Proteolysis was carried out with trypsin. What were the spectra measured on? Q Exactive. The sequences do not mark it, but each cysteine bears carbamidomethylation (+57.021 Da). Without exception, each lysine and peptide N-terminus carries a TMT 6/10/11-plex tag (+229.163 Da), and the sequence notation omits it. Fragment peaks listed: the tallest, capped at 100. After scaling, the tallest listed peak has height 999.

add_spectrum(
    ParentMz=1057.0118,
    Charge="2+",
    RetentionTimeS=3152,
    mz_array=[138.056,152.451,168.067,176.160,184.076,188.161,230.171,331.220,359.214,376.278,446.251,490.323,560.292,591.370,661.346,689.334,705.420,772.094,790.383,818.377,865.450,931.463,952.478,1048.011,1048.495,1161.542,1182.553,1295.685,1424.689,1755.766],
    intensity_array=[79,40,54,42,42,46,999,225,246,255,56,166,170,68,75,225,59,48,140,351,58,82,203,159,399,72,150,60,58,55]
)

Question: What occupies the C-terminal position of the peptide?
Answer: Lysine, symbol K.

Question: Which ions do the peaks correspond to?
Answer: y1 = 376.278; y2 = 490.323; y3 = 591.370; y4 = 705.420; y5 = 865.450; y6 = 952.478; y8 = 1182.553; y10 = 1424.689; b1 = 359.214; b2 = 446.251; b3 = 560.292; b4 = 689.334; b5 = 818.377; b6 = 931.463; b8 = 1161.542; a1 = 331.220; a5 = 790.383; precursor-H2O^2 = 1048.011; precursor-NH3^2 = 1048.495; whole tag = 230.171

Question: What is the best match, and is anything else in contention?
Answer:
- ESNEELTESCNTNK, very high, 99%